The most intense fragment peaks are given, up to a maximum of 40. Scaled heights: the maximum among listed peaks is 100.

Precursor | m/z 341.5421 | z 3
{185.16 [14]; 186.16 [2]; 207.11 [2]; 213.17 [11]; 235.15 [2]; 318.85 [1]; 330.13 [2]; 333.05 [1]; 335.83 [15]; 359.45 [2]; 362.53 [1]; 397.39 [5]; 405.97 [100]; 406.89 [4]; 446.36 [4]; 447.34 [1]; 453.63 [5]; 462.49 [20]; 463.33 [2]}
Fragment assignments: 405.97 -> y7++, 462.49 -> y8++, 213.17 -> b2, 185.16 -> a2, 335.83 -> parent-H2O+++
Matches:
1) VLSNHLLAR [near certain]
Formula: C45H79N15O12; Mass error: +1.2 ppm; Share of listed intensity explained: 82%; Bond coverage: 2 of 8; Neutral mass: 1021.604 Da; Order not fixed by the main ion series: S3-R9

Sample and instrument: The study covers Bathymodiolus thermophilus and Bathymodiolus azoricus. Conditions of this sample: material: gill tissue. The digest was prepared with trypsin. Fragment tolerance: 0.5 m/z.